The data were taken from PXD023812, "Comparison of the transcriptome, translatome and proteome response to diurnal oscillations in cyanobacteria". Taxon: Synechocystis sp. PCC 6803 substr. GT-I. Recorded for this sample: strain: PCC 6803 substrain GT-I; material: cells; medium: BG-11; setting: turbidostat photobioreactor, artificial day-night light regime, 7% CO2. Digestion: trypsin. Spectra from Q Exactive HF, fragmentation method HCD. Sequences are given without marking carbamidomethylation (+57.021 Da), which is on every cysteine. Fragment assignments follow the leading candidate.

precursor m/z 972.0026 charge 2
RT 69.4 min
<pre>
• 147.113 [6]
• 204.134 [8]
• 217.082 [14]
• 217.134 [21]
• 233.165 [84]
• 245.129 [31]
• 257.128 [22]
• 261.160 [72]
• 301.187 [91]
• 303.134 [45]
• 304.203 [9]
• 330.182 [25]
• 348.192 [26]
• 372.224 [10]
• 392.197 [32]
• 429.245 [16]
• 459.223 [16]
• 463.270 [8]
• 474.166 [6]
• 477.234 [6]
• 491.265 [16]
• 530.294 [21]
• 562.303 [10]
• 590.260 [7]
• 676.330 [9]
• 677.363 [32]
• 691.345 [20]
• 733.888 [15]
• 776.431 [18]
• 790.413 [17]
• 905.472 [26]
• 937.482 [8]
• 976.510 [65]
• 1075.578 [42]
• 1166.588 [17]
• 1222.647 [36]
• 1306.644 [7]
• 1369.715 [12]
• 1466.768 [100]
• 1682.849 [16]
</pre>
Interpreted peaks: [(147.113, "y1"), (204.134, "y2"), (301.187, "y3"), (372.224, "y4"), (429.245, "y5"), (530.294, "y6"), (677.363, "y7"), (776.431, "y8"), (905.472, "y9"), (976.510, "y10"), (1075.578, "y11"), (1222.647, "y12"), (1369.715, "y13"), (1466.768, "y14"), (733.888, "y14^2+"), (1682.849, "y16"), (261.160, "b2"), (348.192, "b3"), (477.234, "b4"), (330.182, "b3-H2O"), (459.223, "b4-H2O"), (233.165, "a2"), (217.082, "int(SQ[+0.9840])"), (217.134, "int(PF-CO)"), (245.129, "int(PF)"), (392.197, "int(PFF)"), (491.265, "int(PFFV)"), (562.303, "int(PFFVA)"), (691.345, "int(PFFVAE)")]
Interpretation: FLSQ[+0.9840]PFFVAEVFTGAPGK
Estimated probability: 99%
Could also be: -
Monoisotopic mass: 1941.9877 Da
Precursor mass error: +1.5 ppm
Matched intensity: 85%
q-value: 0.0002
Protein match: ATP synthase subunit beta (atpD, P26527)
Organism: Synechocystis sp.
Stretches of unproven order: F1-L2